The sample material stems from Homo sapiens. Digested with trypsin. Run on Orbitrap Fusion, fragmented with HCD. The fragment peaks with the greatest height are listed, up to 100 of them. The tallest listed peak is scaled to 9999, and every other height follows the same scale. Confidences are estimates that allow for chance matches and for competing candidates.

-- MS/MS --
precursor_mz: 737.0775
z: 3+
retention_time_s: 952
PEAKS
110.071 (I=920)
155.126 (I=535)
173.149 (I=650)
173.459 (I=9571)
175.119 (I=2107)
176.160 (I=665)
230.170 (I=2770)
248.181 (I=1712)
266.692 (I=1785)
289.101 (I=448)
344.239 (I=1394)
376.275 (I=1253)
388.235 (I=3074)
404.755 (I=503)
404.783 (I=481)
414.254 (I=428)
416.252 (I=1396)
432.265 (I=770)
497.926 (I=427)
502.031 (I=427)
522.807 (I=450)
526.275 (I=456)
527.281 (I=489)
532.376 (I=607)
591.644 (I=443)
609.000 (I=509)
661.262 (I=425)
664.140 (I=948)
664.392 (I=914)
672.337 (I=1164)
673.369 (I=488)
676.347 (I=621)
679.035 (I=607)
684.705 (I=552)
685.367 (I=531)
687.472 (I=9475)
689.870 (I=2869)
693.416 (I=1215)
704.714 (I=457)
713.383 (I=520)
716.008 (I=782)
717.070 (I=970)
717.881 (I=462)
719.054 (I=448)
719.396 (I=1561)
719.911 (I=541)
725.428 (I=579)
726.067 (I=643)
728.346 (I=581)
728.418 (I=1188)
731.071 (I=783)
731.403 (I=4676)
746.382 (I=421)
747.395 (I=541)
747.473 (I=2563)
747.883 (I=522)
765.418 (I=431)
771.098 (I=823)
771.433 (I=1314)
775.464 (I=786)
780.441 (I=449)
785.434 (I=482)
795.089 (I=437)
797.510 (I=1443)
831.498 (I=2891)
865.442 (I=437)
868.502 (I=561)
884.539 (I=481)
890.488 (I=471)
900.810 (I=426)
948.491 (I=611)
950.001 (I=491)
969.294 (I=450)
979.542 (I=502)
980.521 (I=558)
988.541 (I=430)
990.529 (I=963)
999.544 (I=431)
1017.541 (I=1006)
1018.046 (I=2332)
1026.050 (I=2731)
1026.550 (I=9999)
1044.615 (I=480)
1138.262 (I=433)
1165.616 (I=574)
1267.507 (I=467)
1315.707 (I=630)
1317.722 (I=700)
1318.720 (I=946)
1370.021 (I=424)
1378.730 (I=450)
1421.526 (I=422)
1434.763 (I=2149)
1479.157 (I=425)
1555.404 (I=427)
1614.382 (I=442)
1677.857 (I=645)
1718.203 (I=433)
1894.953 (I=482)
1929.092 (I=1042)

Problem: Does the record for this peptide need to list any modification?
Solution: Yes, this peptide carries a TMT 6/10/11-plex tag on the N-terminus, a TMT 6/10/11-plex tag on K1 and a TMT 6/10/11-plex tag on K11.

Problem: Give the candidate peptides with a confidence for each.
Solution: [TMT6plex]-K[TMT6plex]EDVNFQDNEK[TMT6plex]R
Chance of being right: 0.99

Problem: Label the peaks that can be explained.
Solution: prec-NH3 3+ = 731.403, y4 2+ = 388.235, b3 = 831.498, y9 2+ = 689.870, tag ion = 230.170, b11 2+ = 1018.046, b8 = 1434.763, y1 = 175.119, y2 2+ = 266.692, b3 2+ = 416.252, y4 = 775.464, prec-H2O 3+ = 731.071, b10 = 1677.857, y2 = 532.376, y7 = 1165.616, b5 = 1044.615, y5 = 890.488, b8 2+ = 717.881, b5 2+ = 522.807, y9 = 1378.730